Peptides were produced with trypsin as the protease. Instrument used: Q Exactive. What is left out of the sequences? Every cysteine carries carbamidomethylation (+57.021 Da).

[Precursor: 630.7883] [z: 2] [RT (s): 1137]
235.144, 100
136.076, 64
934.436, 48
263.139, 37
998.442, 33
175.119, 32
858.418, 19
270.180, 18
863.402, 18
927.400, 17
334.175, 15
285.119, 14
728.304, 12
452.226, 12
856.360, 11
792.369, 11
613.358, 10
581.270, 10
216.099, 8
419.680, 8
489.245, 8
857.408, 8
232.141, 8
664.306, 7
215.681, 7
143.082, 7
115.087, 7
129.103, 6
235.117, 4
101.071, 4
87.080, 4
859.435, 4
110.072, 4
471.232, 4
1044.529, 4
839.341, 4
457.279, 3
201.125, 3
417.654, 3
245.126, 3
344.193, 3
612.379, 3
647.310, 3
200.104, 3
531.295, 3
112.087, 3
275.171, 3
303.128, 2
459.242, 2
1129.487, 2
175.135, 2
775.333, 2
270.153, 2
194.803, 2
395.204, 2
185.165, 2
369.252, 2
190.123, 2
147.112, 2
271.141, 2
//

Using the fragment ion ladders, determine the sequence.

The 2+ precursor at m/z 630.7883 corresponds to a neutral mass of 1259.562 Da.

The y ladder begins at 19.018 (water plus a proton) and is read from the C-terminus:
y1 175.119: +156.101 = R
y3 395.204: +220.085 = a mass that would fit G + Y
y4 452.226: +57.022 = G
y5 581.270: +129.044 = E
y6 728.304: +147.034 = M(+15.99)
y7 856.360: +128.056 = Q
y8 927.400: +71.040 = A
y9 998.442: +71.042 = A
Interval from the last y ion to the full peptide (MH+): 262.13 = a mass that would fit V + Y

We read the b series from the N-terminus, starting from a proton (1.007):
b2 263.139: +262.132 = a mass that would fit V + Y
b3 334.175: +71.036 = A

These steps get as far as [262.132]AAQM[Oxidation]EG[220.085]R, leaving the gaps open.

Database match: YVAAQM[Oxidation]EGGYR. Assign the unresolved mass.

- YV: calculated 262.132, observed 262.132
- GY: calculated 220.085, observed 220.085
Peptide mass: 1259.560 Da (calculated).

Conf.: 0.99
Fragment ions: imm. Q (101.071), imm. R-NH3 (112.087), internal AA-CO (115.087), imm. Y (136.076), internal AA (143.082), y1+ (175.119), internal AQ (200.104), a2+ (235.144), b2-H2O+ (245.126), b2+ (263.139), internal AAQ (271.141), b3+ (334.175), y3+ (395.204), y7-H2O++ (419.680), y4+ (452.226), y5+ (581.270), y6-CH4SO+ (664.306), y6+ (728.304), y7-CH4SO+ (792.369), y7-NH3+ (839.341), y7+ (856.360), y8-CH4SO+ (863.402), y8+ (927.400), y9-CH4SO+ (934.436), y9+ (998.442)